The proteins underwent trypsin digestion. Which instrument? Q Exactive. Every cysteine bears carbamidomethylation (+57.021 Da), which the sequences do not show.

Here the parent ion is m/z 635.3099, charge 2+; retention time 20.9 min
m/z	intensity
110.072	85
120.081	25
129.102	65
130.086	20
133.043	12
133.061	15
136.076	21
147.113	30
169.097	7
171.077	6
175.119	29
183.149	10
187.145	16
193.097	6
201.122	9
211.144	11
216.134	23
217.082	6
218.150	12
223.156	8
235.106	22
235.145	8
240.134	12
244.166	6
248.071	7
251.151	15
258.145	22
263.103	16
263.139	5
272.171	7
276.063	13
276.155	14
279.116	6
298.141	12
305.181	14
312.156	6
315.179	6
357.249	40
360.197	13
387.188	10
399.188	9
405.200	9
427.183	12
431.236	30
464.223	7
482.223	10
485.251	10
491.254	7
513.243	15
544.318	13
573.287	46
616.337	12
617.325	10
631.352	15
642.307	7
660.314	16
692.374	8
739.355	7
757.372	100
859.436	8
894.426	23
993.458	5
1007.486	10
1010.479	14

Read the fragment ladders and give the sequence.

Charge 2+ and m/z 635.3099 put the neutral mass of the precursor at 1268.605 Da.

Here is the y series, read from the C-terminus and starting from water plus a proton (19.018):
y1 147.113: +128.095 = K
y2 276.155: +129.042 = E
y3 405.200: +129.045 = E
y5 573.287: +168.087 = a gap that could be A + P
y6 660.314: +87.027 = S
y7 757.372: +97.058 = P
y8 894.426: +137.054 = H
Gap from the last y ion to MH+: 375.19 = a gap that this step does not resolve

We read the b series from the N-terminus, starting from a proton (1.007):
b2 263.103: +262.096 = a gap that could be D + F, or M + M
b4 513.243: +250.140 = a gap that could be H + L/I

The complement of y 894.426 lies 113.09 from b 263.103: L/I

The steps fix [gap 262.096]LHPS[gap 168.087]EEK, where a mass stands for residues that they leave open. Read L as L or I.

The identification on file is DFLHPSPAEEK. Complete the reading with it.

262.096 Da is DF, whose residues add up to 262.095.
168.087 Da is PA, whose residues add up to 168.090.
Peptide mass: 1268.604 Da (calculated).

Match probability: 99%
What each peak is: 110.072 (Imm-H); 120.081 (Imm-F); 129.102 (y1-H2O+); 130.086 (y1-NH3+); 147.113 (y1+); 169.097 (int(PA)); 223.156 (int(LH-CO)); 235.106 (a2+); 251.151 (int(LH)); 258.145 (y2-H2O+); 263.103 (b2+); 276.155 (y2+); 298.141 (int(PAE)); 387.188 (y3-H2O+); 405.200 (y3+); 427.183 (int(PAEE)); 482.223 (int(PSPAE)); 485.251 (a4+); 513.243 (b4+); 573.287 (y5+); 642.307 (y6-H2O+); 660.314 (y6+); 739.355 (y7-H2O+); 757.372 (y7+); 894.426 (y8+)
Further peaks fit a co-eluting peptide: DCFTCSNCNNSLAGQR, charge 3, m/z 635.26; its peaks: 175.119 (y1+); 276.063 (b2+); 360.197 (y3+); 431.236 (y4+); 544.318 (y5+); 631.352 (y6+); 859.436 (y8+)